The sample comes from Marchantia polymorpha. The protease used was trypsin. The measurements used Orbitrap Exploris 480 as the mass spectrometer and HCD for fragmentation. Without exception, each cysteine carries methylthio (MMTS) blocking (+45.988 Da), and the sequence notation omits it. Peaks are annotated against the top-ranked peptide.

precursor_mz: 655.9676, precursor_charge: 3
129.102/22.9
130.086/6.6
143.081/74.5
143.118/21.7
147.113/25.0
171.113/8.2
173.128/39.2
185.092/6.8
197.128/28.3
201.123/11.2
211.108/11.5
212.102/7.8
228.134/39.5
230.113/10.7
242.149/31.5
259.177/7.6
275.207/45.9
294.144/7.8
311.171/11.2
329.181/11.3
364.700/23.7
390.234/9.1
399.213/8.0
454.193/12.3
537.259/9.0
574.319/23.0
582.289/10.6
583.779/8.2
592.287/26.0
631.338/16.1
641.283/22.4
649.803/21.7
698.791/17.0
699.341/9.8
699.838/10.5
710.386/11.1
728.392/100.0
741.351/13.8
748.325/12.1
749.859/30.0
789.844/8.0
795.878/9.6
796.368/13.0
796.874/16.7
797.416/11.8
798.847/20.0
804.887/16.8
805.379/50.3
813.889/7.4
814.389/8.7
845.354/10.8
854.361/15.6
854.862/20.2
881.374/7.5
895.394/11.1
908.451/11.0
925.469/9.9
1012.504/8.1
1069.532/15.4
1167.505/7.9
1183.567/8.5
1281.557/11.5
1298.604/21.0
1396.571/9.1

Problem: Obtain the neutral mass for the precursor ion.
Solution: By the relation M = (m/z − 1.00728) × 3, M is 1964.881 Da.

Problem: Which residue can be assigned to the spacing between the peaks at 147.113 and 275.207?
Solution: Here the gap is 128.094, a match for lysine (K) with its residue mass of 128.095.

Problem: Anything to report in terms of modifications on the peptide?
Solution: Yes, it has phosphorylation on S12.

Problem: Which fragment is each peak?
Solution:
147.113  y1
275.207  y2
390.234  y3
574.319  y5
631.338  y6
728.392  y7
364.700  y7(2+)
895.394  y8
1167.505  y11
1396.571  y13
698.791  y13(2+)
748.325  y14(2+)
798.847  y15(2+)
143.081  b2
242.149  b3
129.102  y1-H2O
130.086  y1-NH3
710.386  y7-H2O
797.416  y8-H3PO4
399.213  y8-H3PO4(2+)
925.469  y9-H3PO4
1012.504  y10-H3PO4
1069.532  y11-H3PO4
1183.567  y12-H3PO4
592.287  y12-H3PO4(2+)
1298.604  y13-H3PO4
649.803  y13-H3PO4(2+)
699.341  y14-H3PO4(2+)
749.859  y15-H3PO4(2+)
789.844  y15-H2O(2+)
813.889  y16-H3PO4(2+)
854.361  y16-NH3(2+)
143.118  int. AV-CO
171.113  int. AV
173.128  int. TV-CO
185.092  int. PS
201.123  int. TV
212.102  int. QT-H2O
228.134  int. VQ
230.113  int. QT
311.171  int. VQT-H2O
329.181  int. VQT
454.193  int. PGPSD
582.289  int. PGPSDK
699.838  y14-H3PO4(2+) M+1
814.389  y16-H3PO4(2+) M+1
854.862  y16-NH3(2+) M+1

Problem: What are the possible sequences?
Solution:
1. AAVQTVDNGSQS[Phospho]PGPSDKK - near certain

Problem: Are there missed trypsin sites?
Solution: 1 in total, after K18.

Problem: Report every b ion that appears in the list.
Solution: b2 and b3.